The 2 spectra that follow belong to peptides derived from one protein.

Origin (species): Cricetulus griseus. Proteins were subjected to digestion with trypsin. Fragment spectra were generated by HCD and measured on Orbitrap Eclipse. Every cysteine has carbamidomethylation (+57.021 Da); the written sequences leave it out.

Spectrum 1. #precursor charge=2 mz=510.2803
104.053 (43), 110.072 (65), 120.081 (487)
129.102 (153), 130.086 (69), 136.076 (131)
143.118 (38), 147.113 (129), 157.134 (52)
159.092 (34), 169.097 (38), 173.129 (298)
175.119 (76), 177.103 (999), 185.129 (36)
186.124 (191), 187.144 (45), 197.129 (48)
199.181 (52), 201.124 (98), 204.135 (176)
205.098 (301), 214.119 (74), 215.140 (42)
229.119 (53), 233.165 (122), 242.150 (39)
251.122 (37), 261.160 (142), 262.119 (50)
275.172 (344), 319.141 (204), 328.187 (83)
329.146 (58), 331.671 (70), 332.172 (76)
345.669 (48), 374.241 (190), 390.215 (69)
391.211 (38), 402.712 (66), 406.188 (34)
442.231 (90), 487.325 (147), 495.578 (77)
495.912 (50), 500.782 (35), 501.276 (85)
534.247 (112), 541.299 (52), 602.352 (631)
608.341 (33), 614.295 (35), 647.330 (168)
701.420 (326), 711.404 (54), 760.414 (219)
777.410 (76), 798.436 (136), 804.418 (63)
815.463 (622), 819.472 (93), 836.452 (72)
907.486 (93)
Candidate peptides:
  GFNVDLVAGK (prob. 0.99)
Fragment annotation: 177.103 a2, 602.352 y6, 815.463 y8, 120.081 imm. F, 275.172 y3, 701.420 y7, 205.098 b2, 319.141 b3, 186.124 y2-H2O, 374.241 y4, 204.135 y2, 129.102 y1-H2O, 487.325 y5, 798.436 y8-NH3, 147.113 y1, 201.124 int. DL-CO, 442.231 int. NVDL, 501.276 precursor-H2O²⁺, 328.187 int. VDL, 214.119 int. NV, 130.086 y1-NH3, 329.146 int. NVD, 229.119 int. DL, 262.119 int. FN

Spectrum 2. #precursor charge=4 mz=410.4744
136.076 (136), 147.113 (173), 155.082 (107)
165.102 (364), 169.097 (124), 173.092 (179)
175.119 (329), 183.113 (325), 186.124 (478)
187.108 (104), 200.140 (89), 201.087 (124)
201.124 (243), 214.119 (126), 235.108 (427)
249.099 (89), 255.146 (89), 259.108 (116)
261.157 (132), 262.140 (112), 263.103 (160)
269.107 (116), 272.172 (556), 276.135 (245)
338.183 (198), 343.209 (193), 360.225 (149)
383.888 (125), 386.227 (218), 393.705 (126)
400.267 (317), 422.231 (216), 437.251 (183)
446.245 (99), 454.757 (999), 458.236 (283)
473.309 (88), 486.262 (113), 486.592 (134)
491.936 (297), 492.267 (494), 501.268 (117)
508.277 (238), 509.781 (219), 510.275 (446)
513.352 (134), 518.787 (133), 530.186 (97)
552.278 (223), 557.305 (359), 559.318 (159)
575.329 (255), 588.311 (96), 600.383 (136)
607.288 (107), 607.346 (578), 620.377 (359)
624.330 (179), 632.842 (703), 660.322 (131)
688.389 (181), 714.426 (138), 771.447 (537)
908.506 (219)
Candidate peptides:
  FQVDLQHGNSLKPR (prob. 0.99)
Fragment annotation: 454.757 y8²⁺, 632.842 y11²⁺, 272.172 y2, 771.447 y7, 510.275 y9-NH3²⁺, 175.119 y1, 183.113 int. SL-H2O, 400.267 y3, 575.329 y10²⁺, 276.135 b2, 201.124 int. SL, 509.781 y9-H2O²⁺, 908.506 y8, 386.227 y7²⁺, 422.231 y11³⁺, 624.330 y11-NH3²⁺, 714.426 y6, 600.383 y5, 513.352 y4, 518.787 y9²⁺, 383.888 y10³⁺, 259.108 b2-NH3, 446.245 y8-NH3²⁺, 255.146 y2-NH3

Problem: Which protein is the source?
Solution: Galectin (Lgals8, G3HWD9).

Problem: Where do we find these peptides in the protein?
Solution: FQVDLQHGNSLKPR (45-58), GFNVDLVAGK (212-221).

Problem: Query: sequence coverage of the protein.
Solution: Out of 316 residues, 24; that is 8%.